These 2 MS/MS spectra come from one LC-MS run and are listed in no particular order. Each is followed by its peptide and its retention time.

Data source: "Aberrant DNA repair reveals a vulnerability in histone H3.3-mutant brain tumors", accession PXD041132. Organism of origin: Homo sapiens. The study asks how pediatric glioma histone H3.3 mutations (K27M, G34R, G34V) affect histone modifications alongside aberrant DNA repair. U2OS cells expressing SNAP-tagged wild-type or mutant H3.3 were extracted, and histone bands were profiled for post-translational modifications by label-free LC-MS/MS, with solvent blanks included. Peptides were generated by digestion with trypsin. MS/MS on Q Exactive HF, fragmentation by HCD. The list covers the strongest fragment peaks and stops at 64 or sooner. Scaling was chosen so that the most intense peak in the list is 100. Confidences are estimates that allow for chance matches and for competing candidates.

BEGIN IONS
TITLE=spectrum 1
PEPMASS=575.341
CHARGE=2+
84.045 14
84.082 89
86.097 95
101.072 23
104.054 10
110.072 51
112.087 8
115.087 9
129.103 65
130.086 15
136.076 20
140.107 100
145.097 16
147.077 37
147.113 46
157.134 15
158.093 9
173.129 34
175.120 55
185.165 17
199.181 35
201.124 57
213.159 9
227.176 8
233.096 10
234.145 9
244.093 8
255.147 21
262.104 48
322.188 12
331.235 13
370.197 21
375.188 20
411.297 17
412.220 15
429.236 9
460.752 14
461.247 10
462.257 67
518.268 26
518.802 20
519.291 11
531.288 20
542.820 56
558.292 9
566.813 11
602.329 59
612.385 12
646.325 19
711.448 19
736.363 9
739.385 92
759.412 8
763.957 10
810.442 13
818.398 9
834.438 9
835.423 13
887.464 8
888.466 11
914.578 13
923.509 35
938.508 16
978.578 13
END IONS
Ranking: {"LIK(+56.03)HAVQER": 0.90}
Fragment ions: y1 at 175.12, y4 at 531.29, y5 at 602.33, y6 at 739.39, y6^2 at 370.20, y7 at 923.51, y7^2 at 462.26, y8^2 at 518.80, b2 at 227.18, b3 at 411.30, y1-17 at 158.09, a2 at 199.18, immonium E-18 at 84.05, immonium L/I at 86.10, immonium Q at 101.07, immonium H at 110.07, immonium R-17 at 112.09
tR = 35.8 min

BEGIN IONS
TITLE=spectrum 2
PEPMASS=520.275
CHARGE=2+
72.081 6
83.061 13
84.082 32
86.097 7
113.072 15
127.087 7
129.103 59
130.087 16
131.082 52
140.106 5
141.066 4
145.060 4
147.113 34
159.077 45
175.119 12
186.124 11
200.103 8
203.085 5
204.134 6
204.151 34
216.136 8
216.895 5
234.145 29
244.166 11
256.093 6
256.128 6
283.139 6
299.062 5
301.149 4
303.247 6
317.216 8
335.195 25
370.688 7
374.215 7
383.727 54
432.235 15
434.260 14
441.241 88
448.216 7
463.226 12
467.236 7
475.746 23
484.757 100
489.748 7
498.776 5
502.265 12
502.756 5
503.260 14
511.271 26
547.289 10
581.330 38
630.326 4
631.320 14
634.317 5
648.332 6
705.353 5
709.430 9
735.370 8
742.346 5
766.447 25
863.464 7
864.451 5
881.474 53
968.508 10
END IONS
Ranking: {"ASN(+0.98)GKFVTSK": 0.99}
Fragment ions: y1 at 147.11, y2 at 234.15, y3 at 335.20, y4 at 434.26, y5 at 581.33, y6 at 709.43, y7 at 766.45, y7^2 at 383.73, y8 at 881.47, y8^2 at 441.24, y9 at 968.51, y9^2 at 484.76, b2 at 159.08, b7 at 705.35, y1-18 at 129.10, y1-17 at 130.09, y2-18 at 216.14, y8-18 at 863.46, y8-17 at 864.45, y8-18^2 at 432.24, y9-18^2 at 475.75, b2-18 at 141.07, b3-18 at 256.09, a2 at 131.08, precursor-18^2 at 511.27, int(GK) at 186.12, int(N(+0.98)GK) at 301.15, int(N(+0.98)GKF) at 448.22, immonium V at 72.08, immonium K-17 at 84.08
tR = 28.6 min